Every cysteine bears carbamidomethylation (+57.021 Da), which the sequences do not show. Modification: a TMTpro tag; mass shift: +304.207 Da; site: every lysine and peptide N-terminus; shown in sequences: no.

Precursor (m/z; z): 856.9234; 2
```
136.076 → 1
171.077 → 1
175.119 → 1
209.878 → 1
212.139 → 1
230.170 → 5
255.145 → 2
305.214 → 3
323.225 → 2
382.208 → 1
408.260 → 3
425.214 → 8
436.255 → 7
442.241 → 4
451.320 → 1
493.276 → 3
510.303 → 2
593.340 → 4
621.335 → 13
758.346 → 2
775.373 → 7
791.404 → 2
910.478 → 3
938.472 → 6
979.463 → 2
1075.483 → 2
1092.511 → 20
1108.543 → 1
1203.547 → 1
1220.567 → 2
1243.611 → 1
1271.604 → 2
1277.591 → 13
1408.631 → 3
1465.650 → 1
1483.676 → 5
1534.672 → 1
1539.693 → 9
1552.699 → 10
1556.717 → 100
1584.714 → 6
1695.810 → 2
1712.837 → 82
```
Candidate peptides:
#1 MGQP[Oxidation]GFP[Oxidation]GYP[Oxidation]GPR [0.75]
#2 another sequence or form [0.25]
Neutral mass: 1711.832 Da
Explained peaks:
```
136.076 → 1 <Imm-Y>
171.077 → 1 <unassigned>
175.119 → 1 <y1>
209.878 → 1 <unassigned>
212.139 → 1 <unassigned>
230.170 → 5 <unassigned>
255.145 → 2 <y2-NH3>
305.214 → 3 <whole tag>
323.225 → 2 <unassigned>
382.208 → 1 <unassigned>
408.260 → 3 <a1>
425.214 → 8 <y4-NH3>
436.255 → 7 <b1>
442.241 → 4 <y4>
451.320 → 1 <unassigned>
493.276 → 3 <b2>
510.303 → 2 <unassigned>
593.340 → 4 <a3>
621.335 → 13 <b3>
758.346 → 2 <y7-NH3>
775.373 → 7 <y7>
791.404 → 2 <b5>
910.478 → 3 <a6>
938.472 → 6 <b6>
979.463 → 2 <y9>
1075.483 → 2 <y10-NH3>
1092.511 → 20 <y10>
1108.543 → 1 <b8>
1203.547 → 1 <y11-NH3>
1220.567 → 2 <y11>
1243.611 → 1 <a9>
1271.604 → 2 <b9>
1277.591 → 13 <y12>
1408.631 → 3 <unassigned>
1465.650 → 1 <unassigned>
1483.676 → 5 <unassigned>
1534.672 → 1 <unassigned>
1539.693 → 9 <unassigned>
1552.699 → 10 <unassigned>
1556.717 → 100 <unassigned>
1584.714 → 6 <unassigned>
1695.810 → 2 <unassigned>
1712.837 → 82 <precursor>
```

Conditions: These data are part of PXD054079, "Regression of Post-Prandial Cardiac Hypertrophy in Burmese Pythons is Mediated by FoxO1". Sample organism: Python bivittatus. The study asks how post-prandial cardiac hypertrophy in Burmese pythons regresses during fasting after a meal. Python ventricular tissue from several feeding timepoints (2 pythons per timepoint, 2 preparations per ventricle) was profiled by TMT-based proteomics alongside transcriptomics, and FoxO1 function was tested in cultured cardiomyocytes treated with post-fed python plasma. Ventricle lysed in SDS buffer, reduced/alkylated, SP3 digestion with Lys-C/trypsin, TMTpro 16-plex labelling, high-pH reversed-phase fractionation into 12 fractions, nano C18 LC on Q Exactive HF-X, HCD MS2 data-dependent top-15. Sample details: material: heart ventricle tissue; mixed: pooled feeding timepoints (TMT multiplex). Enzymatic digestion was performed using trypsin. For these measurements the instrument was Q Exactive HF-X. Multiply charged fragments may be listed at their singly charged m/z, since the data were charge-deconvoluted.